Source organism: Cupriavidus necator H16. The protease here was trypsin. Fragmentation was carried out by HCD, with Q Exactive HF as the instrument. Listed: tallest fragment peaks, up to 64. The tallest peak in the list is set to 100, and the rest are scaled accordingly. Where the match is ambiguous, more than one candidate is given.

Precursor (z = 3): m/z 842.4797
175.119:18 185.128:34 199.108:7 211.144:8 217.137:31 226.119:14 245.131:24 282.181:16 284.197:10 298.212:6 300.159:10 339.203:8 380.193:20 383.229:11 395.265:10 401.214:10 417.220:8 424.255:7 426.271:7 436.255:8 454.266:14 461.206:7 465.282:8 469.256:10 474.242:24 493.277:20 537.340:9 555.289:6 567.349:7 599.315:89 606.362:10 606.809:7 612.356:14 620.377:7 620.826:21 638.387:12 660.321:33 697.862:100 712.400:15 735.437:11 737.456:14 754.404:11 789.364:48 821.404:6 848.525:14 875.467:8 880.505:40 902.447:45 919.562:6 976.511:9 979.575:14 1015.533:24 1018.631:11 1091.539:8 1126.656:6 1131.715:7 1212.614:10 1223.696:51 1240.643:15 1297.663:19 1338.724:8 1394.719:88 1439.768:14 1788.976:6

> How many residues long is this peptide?
Length: 25 residues.

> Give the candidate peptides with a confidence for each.
LAVPTIAAPLALPGPQLIEWGGGQR
How sure: firm

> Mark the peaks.
175.119 is y1; 417.220 is y4; 474.242 is y5; 660.321 is y6; 789.364 is y7; 902.447 is y8; 1015.533 is y9; 1240.643 is y11; 620.826 is y11++; 1297.663 is y12; 1394.719 is y13; 697.862 is y13++; 754.404 is y14++; 1788.976 is y17; 185.128 is b2; 284.197 is b3; 737.456 is b8; 1018.631 is b11; 1131.715 is b12; 199.108 is PT internal; 211.144 is PL internal; 226.119 is PQ internal; 282.181 is APL internal; 298.212 is LAL internal; 339.203 is PQL internal; 380.193 is PGPQ internal; 383.229 is PTIA internal; 395.265 is PLAL internal; 454.266 is PTIAA internal; 493.277 is PGPQL internal; 606.362 is PGPQLI internal

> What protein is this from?
2-Hydroxy-acid oxidase, FAD-binding subunit (glcE, Q0K750), residues 270 to 294.

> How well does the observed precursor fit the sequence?
The calculated m/z is 842.4795, so the error is +0.3 ppm.

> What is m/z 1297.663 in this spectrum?
The peak at m/z 1297.663 is y12: the last 12 residues (GPQLIEWGGGQR), charge 1+.